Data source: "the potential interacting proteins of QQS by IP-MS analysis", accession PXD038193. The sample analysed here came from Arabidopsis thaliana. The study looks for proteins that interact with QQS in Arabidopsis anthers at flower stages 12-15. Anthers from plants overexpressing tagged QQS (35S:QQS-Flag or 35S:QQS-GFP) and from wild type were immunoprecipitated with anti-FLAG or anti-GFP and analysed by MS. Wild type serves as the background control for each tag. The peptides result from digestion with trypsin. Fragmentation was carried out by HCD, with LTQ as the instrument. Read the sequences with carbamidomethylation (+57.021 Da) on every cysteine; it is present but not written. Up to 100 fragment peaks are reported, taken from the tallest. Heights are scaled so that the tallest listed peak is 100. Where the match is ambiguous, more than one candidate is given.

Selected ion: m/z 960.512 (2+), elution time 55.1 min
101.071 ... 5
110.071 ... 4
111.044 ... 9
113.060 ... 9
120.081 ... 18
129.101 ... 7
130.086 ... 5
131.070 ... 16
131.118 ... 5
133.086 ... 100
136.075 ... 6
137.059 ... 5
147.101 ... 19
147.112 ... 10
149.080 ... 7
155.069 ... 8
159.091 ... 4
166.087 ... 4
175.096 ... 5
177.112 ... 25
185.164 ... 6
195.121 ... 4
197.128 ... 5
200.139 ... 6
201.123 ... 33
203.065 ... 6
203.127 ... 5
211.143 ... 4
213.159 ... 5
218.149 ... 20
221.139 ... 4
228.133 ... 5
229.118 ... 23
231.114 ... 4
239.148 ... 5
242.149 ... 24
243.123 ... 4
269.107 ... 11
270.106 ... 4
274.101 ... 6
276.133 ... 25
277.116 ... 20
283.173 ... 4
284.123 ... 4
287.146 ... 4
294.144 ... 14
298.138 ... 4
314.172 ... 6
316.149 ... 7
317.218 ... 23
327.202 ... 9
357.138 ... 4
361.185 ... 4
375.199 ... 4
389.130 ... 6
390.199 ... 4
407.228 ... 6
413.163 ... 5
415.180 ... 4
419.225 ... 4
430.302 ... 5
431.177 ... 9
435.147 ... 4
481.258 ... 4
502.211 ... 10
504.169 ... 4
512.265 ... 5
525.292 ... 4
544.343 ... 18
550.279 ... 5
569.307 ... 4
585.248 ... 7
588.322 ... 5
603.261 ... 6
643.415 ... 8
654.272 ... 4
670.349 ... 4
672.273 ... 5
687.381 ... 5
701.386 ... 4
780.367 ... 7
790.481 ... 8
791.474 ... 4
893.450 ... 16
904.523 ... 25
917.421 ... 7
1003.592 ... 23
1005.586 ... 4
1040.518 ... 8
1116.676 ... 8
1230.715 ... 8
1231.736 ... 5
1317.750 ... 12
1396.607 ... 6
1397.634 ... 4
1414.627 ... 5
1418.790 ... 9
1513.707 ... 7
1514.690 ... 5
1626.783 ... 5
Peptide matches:
  DLSDATSNLVNFVNIVAK (prob. 99%)
PTMs: none
Explained intensity: 38%
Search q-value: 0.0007
Measured neutral mass: 1919.009 Da
Identified fragments: 120.081 -> immonium F, 129.101 -> y1-H2O, 130.086 -> y1-NH3, 147.112 -> y1, 200.139 -> y2-H2O, 201.123 -> a2, 218.149 -> y2, 229.118 -> b2, 274.101 -> SDA internal, 298.138 -> b3-H2O, 316.149 -> b3, 317.218 -> y3, 327.202 -> NLV internal, 361.185 -> VNF internal, 413.163 -> b4-H2O, 430.302 -> y4, 431.177 -> b4, 502.211 -> b5, 544.343 -> y5, 585.248 -> b6-H2O, 603.261 -> b6, 643.415 -> y6, 701.386 -> y13-NH3^2, 790.481 -> y7, 904.523 -> y8, 917.421 -> b9, 1003.592 -> y9, 1116.676 -> y10, 1230.715 -> y11, 1317.750 -> y12, 1418.790 -> y13